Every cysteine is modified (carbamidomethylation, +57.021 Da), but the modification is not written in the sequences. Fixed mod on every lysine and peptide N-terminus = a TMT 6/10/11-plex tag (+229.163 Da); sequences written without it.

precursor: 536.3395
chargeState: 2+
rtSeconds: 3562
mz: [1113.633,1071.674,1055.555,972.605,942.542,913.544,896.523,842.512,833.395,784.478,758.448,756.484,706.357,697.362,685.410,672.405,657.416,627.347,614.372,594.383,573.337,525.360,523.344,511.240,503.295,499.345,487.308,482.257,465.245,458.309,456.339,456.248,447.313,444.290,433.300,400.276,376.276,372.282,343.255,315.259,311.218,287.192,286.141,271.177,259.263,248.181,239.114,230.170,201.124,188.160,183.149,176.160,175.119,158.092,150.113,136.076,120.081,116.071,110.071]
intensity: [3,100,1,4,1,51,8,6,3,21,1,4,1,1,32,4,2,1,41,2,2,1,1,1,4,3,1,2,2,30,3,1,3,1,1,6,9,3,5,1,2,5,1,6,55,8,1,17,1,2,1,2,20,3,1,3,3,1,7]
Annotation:
y1: 175.119
y4: 458.309
y5: 573.337
y6: 672.405
b1: 287.192
b2: 400.276
b3: 499.345
b4: 614.372
b5: 685.410
b6: 784.478
y1-17: 158.092
y2-17: 271.177
a2: 372.282
a5: 657.416
a6: 756.484
p: 1071.674
internal-VDA: 286.141
intact tag: 230.170
ID: GIVDAVLR [very high, 99%]
PTMs: only the fixed ones | Formula: C45[13C]4H87N12[15N]O13 | Calculated monoisotopic mass: 1070.6651 Da | Intensity explained: 59% | Cleavages seen: 7 of 7 | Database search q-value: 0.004 | Source protein: Putative 6-phosphogluconate dehydrogenase YqeC (yqeC, P54448) | Neutral mass: 1070.664 Da | Termini: one end was not made by the enzyme | Order not shown by the fragments: none

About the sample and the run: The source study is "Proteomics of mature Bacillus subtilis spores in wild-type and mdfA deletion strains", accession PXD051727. The origin of the sample is Bacillus subtilis PY79. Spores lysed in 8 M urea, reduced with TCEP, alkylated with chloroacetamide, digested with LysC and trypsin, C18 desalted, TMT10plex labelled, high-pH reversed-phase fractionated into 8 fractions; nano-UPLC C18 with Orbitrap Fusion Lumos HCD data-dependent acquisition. Experimental condition: strain: PY79; material: mature spores; extract: high pH reversed-phase peptide fraction; fraction: 5. The sample was digested using trypsin.